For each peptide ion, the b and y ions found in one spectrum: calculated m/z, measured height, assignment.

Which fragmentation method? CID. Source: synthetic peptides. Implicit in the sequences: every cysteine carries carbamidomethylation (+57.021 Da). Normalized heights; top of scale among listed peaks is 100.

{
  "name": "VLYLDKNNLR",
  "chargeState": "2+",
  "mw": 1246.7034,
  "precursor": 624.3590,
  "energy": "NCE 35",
  "peaks": [[175.119, 1, "y1"], [213.160, 6, "b2"], [288.203, 2, "y2"], [322.696, 2, "y5++"], [376.223, 13, "b3"], [380.209, 5, "y6++"], [402.246, 4, "y3"], [436.751, 9, "y7++"], [489.307, 2, "b4"], [516.289, 18, "y4"], [518.283, 100, "y8++"], [537.303, 1, "b9++"], [574.825, 16, "y9++"], [604.334, 11, "b5"], [644.384, 29, "y5"], [732.429, 2, "b6"], [759.411, 37, "y6"], [846.472, 2, "b7"], [872.495, 26, "y7"], [960.515, 2, "b8"], [1035.558, 27, "y8"], [1073.599, 3, "b9"], [1148.642, 1, "y9"]]
}

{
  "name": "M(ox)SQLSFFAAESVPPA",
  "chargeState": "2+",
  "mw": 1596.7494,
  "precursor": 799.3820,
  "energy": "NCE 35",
  "peaks": [[235.075, 1, "b2"], [284.160, 73, "y3"], [363.133, 1, "b3"], [383.229, 2, "y4"], [470.261, 4, "y5"], [476.217, 5, "b4"], [563.249, 4, "b5"], [599.304, 15, "y6"], [670.341, 20, "y7"], [710.318, 31, "b6"], [741.378, 30, "y8"], [857.386, 12, "b7"], [888.446, 11, "y9"], [928.423, 11, "b8"], [999.460, 20, "b9"], [1035.515, 11, "y10"], [1122.547, 9, "y11"], [1128.503, 12, "b10"], [1215.535, 3, "b11"], [1235.631, 2, "y12"], [1314.604, 100, "b12"], [1363.689, 1, "y13"], [1411.656, 2, "b13"], [1450.721, 1, "y14"]]
}

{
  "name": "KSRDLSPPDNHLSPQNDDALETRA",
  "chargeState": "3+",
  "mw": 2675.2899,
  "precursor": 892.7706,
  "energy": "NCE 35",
  "peaks": [[295.169, 1, "y5++"], [344.193, 1, "b6++"], [347.204, 18, "y3"], [372.235, 2, "b3"], [388.201, 1, "y7++"], [441.246, 2, "b8++"], [476.246, 5, "y4"], [487.262, 8, "b4"], [498.759, 2, "b9++"], [502.736, 1, "y9++"], [566.765, 2, "y10++"], [589.330, 6, "y5"], [600.346, 6, "b5"], [615.291, 29, "y11++"], [624.310, 19, "b11++"], [658.807, 17, "y12++"], [660.367, 41, "y6"], [680.852, 74, "b12++"], [687.378, 13, "b6"], [715.350, 49, "y13++"], [724.368, 69, "b13++"], [772.894, 4, "b14++"], [775.394, 30, "y7"], [783.879, 13, "y14++"], [784.431, 13, "b7"], [836.924, 4, "b15++"], [840.900, 55, "y15++"], [881.484, 18, "b8"], [890.421, 1, "y8"], [893.945, 1, "b16++"], [898.414, 2, "y16++"], [946.940, 4, "y17++"], [951.459, 24, "b17++"], [995.467, 48, "y18++"], [996.511, 79, "b9"], [1004.464, 11, "y9"], [1008.972, 32, "b18++"], [1038.983, 6, "y19++"], [1044.491, 4, "b19++"], [1095.525, 12, "y20++"], [1101.033, 5, "b20++"], [1110.554, 14, "b10"], [1132.523, 5, "y10"], [1153.038, 2, "y21++"], [1165.554, 41, "b21++"], [1229.576, 100, "y11"], [1247.613, 5, "b11"], [1274.605, 1, "y23++"], [1316.608, 77, "y12"], [1360.697, 4, "b12"], [1429.692, 20, "y13"], [1447.729, 3, "b13"], [1544.782, 1, "b14"], [1566.751, 1, "y14"], [1672.840, 1, "b15"], [1680.794, 1, "y15"], [1795.821, 1, "y16"], [1892.873, 1, "y17"]]
}